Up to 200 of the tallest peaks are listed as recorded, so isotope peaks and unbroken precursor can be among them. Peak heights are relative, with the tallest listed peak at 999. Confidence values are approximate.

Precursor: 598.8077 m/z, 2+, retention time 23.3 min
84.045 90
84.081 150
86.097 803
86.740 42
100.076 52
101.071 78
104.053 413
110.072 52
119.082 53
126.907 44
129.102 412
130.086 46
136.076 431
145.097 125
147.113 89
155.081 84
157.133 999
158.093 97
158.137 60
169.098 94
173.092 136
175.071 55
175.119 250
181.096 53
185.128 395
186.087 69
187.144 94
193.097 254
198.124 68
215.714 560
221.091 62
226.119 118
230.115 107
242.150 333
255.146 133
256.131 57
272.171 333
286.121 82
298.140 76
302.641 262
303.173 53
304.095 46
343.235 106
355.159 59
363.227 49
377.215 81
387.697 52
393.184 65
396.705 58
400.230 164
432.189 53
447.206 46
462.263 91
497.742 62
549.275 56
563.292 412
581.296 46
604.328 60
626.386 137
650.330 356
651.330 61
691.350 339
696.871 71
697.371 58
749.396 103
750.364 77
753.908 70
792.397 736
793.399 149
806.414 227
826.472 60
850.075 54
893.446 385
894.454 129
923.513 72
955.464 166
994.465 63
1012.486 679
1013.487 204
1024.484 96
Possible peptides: {"ALGYTQYQPR": 0.99}
Mods: none; Chemical formula: C54H81N15O16; Theoretical neutral mass: 1195.5986 Da; Precursor error: +1.9 ppm; Explained intensity: 57%; Bond coverage: 8 of 9; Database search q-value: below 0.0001; Organism: Echinococcus multilocularis; Neutral mass: 1195.601 Da; Residues whose order the peaks leave open: A1-L2
Ions assigned: a(2) (157.133), Imm-L/I (86.097), y(6) (792.397), y(8) (1012.486), Imm-Y (136.076), y(4) (563.292), b(2) (185.128), y(5) (691.350), b(3) (242.150), y(2) (272.171), int. GY-CO (193.097), y(1) (175.119), y(8) iso1 (1013.487), y(7) (955.464), y(3) (400.230), y(6) iso1 (793.399), y(2)-NH3 (255.146), int. QP (226.119), int. TQ (230.115), y(1)-NH3 (158.093), Imm-Q-NH3 (84.045), Imm-Q (101.071), int. QP-CO (198.124), y(8)-H2O (994.465), y(8)-H2O²⁺ (497.742), int. GY (221.091), a(2) iso1 (158.137), y(6)²⁺ (396.705), y(6)-H2O²⁺ (387.697)

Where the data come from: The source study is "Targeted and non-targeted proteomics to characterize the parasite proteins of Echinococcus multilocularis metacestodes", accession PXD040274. This sample is of Echinococcus multilocularis origin. Conditions of this sample: material: metacestode vesicle tissue; method: nanoLC C18, Q Exactive, data-dependent label-free. Enzyme: trypsin. Tandem mass spectra were obtained by HCD.